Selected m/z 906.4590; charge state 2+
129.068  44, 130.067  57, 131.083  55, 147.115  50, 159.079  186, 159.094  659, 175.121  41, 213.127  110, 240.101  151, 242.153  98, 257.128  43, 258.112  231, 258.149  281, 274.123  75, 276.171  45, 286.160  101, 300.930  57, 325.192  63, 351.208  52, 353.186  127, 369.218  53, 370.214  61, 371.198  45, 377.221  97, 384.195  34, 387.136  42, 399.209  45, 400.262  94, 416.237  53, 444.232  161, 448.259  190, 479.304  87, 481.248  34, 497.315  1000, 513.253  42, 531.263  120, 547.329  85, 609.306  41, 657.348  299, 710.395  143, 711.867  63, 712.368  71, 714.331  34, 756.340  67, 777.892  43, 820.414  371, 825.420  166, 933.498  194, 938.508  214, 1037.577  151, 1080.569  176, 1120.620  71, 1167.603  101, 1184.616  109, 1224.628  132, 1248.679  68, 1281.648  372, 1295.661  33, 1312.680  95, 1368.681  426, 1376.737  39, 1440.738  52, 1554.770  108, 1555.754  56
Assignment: SAVWSGGSFIYC[Carbamidomethyl]PPGVK, probability 99%
Theoretical neutral mass: 1810.8712 Da
Precursor error: +17.8 ppm
Source protein: Fe-S cluster assembly protein SufB (sufB, A0A1D2KL64)
Protein positions: 177-193
Measured neutral mass: 1810.903 Da
Order not shown by the fragments: S1-A2, P14-V16
Explained peaks:
  131.083 a2+
  147.115 y1+
  159.079 b2+
  159.094 immonium W
  258.149 b3+
  274.123 int. WS
  286.160 int. VW
  351.208 int. PPGV
  400.262 y4+
  416.237 a4+
  444.232 b4+
  497.315 y5+
  513.253 b5-H2O+
  531.263 b5+
  657.348 y6+
  714.331 b8-H2O+
  777.892 y14++
  820.414 y7+
  933.498 y8+
  1080.569 y9+
  1167.603 y10+
  1224.628 y11+
  1281.648 y12+
  1368.681 y13+
  1554.770 y14+

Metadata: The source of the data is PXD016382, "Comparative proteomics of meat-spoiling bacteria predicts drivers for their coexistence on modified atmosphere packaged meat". Sample conditions: material: bacterial cells; medium: meat simulation medium; time: exponential growth phase. The proteins were cleaved with trypsin. Acquired on Q Exactive HF-X with HCD.